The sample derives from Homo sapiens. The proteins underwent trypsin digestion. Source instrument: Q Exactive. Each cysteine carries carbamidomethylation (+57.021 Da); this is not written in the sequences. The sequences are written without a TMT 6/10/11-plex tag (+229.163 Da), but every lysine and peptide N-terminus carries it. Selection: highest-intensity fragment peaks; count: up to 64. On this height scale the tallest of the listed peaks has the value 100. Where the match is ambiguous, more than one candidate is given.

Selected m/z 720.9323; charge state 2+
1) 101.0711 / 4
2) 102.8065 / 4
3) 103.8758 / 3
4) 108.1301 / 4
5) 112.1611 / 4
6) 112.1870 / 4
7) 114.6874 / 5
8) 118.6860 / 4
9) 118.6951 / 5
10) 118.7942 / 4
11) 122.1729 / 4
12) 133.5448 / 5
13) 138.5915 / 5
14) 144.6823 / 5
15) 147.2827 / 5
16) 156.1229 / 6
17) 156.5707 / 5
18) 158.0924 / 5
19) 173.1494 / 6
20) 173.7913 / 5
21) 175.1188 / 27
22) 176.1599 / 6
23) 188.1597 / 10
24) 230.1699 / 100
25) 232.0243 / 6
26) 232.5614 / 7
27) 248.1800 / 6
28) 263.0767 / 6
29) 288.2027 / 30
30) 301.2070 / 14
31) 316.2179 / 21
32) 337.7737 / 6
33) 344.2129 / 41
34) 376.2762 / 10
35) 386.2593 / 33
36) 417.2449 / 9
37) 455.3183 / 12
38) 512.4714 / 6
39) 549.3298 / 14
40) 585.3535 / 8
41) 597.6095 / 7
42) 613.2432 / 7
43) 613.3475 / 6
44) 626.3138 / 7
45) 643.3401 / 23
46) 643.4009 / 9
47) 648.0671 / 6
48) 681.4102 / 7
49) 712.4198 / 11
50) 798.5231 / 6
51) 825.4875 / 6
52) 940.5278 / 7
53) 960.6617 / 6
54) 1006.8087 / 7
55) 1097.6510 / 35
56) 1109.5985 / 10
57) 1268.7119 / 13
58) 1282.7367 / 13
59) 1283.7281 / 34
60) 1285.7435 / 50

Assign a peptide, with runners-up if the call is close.
NPKPEELR, 95%

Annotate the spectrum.
cleaved tag 230.1699; b1+ 344.2129; y7+ 1097.6510; y2+ 288.2027; y1+ 175.1188; y5+ 643.3401; a1+ 316.2179; y7++ 549.3298; prec-NH3++ 712.4198; y3+ 417.2449; y5-NH3+ 626.3138; internal PKPE 681.4102; b3+ 798.5231; y1-NH3+ 158.0924

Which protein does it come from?
Protein PALS1 (PALS1, Q8N3R9), residues 615 to 622.